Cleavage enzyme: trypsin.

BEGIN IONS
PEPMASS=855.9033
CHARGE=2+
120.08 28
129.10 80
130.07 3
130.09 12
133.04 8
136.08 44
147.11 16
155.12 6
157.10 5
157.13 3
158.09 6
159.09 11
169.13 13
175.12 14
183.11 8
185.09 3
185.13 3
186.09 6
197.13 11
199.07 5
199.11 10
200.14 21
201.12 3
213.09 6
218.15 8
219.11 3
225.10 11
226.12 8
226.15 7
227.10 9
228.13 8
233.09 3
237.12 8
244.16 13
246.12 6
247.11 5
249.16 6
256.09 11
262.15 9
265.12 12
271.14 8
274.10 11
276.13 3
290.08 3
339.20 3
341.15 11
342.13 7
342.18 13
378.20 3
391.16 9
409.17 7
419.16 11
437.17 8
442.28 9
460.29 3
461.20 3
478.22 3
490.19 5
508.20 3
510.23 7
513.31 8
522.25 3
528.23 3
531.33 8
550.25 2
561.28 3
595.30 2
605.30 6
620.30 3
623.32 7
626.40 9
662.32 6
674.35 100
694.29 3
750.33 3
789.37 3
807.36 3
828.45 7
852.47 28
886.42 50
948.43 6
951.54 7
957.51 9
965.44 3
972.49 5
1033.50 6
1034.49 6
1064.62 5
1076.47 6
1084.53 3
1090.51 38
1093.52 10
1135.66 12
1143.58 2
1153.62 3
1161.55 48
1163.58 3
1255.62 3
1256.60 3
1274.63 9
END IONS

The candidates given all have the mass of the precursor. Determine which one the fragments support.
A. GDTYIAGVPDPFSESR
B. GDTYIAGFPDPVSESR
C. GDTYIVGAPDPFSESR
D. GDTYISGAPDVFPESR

Option B.

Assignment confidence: 99%
Labelled peaks:
  120.08 immonium F
  136.08 immonium Y
  158.09 y1-NH3
  175.12 y1
  256.09 b3-H2O
  262.15 y2
  276.13 internal-AGF
  378.20 internal-TYI
  409.17 a4
  419.16 b4-H2O
  437.17 b4
  461.20 y4-NH3
  478.22 y4
  522.25 a5
  550.25 b5
  674.35 y6
  789.37 y7
  807.36 b8-H2O
  886.42 y8
  1033.50 y9
  1090.51 y10
  1161.55 y11
  1274.63 y12